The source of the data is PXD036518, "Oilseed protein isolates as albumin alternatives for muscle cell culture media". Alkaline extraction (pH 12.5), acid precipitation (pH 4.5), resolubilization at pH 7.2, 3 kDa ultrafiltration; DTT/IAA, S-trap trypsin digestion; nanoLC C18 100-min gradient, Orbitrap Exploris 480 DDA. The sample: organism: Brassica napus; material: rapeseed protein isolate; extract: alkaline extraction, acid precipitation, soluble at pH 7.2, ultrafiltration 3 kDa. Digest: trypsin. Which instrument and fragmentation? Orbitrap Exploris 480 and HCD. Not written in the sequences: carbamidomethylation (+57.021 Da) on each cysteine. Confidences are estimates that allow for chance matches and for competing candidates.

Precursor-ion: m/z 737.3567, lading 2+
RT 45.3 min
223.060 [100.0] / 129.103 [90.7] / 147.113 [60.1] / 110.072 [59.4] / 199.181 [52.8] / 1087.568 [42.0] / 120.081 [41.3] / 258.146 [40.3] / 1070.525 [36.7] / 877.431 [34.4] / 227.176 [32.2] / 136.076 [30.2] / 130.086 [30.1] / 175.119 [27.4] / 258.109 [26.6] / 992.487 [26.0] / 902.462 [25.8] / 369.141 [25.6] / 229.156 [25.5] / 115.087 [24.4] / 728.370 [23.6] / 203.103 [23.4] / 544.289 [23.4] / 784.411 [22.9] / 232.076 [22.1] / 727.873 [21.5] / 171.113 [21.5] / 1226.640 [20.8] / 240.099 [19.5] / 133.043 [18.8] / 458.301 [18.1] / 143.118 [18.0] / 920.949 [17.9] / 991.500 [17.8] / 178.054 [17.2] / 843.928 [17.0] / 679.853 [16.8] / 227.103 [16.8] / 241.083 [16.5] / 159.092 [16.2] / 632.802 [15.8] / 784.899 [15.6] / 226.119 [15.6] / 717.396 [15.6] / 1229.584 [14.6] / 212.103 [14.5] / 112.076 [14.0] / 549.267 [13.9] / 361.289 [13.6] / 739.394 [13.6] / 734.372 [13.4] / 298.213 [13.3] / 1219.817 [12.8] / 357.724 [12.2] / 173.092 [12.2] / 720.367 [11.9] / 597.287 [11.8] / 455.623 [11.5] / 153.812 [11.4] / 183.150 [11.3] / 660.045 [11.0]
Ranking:
  QEEPLCVCPTLK	0.99
Molecular formula: C62H104N16O21S2; Calculated mass: 1472.7003 Da; Intensity explained: 31%; Bond coverage: 6 of 11; Specificity: one end was not made by the enzyme; Stretches of unproven order: Q1-E2, P4-L5, V7-C8, P9-L11
Fragment matches: 129.103 y1-H2O, 130.086 y1-NH3, 133.043 C(cam) immonium, 147.113 y1, 240.099 b2-H2O, 241.083 b2-NH3, 258.109 b2, 369.141 b3-H2O, 458.301 y4, 544.289 y9++, 597.287 b5, 717.396 y6, 877.431 y7, 1070.525 y9-NH3, 1087.568 y9